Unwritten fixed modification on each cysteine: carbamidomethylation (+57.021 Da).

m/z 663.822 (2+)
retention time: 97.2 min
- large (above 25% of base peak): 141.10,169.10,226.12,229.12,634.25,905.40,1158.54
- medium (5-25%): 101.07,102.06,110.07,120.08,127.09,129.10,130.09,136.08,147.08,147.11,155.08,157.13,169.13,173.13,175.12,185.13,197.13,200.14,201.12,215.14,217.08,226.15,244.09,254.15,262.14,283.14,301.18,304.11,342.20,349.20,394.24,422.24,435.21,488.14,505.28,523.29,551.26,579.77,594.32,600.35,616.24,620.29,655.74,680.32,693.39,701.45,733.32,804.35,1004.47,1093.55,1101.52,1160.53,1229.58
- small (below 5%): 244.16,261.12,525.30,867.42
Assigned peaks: [(127.09, "int. GP-CO"), (129.10, "y1-H2O"), (130.09, "y1-NH3"), (141.10, "a2"), (147.11, "y1"), (155.08, "int. GP"), (169.10, "b2"), (169.13, "int. PV-CO"), (173.13, "int. VT-CO"), (197.13, "int. PV"), (201.12, "int. VT"), (226.12, "b3"), (254.15, "int. GPV"), (262.14, "y2"), (394.24, "a5"), (422.24, "b5"), (488.14, "int. PCDD"), (505.28, "b6-H2O"), (523.29, "b6"), (551.26, "y10^2+"), (579.77, "y11^2+"), (594.32, "b7"), (616.24, "y5-H2O"), (634.25, "y5"), (693.39, "b8"), (733.32, "y6"), (804.35, "y7"), (905.40, "y8"), (1004.47, "y9"), (1101.52, "y10"), (1158.54, "y11"), (1229.58, "y12")]
Possible sequences:
1. PAGPVTAVPCDDK [high]
Matched intensity: 68% | Bond coverage: 10 of 12 | Organism: Homo sapiens | Order not fixed by the main ion series: P9-D11

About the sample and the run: Source organism: Homo sapiens. Recorded for this sample: material: primary fallopian tube epithelial cells. For digestion, trypsin was used. Fragmentation | HCD.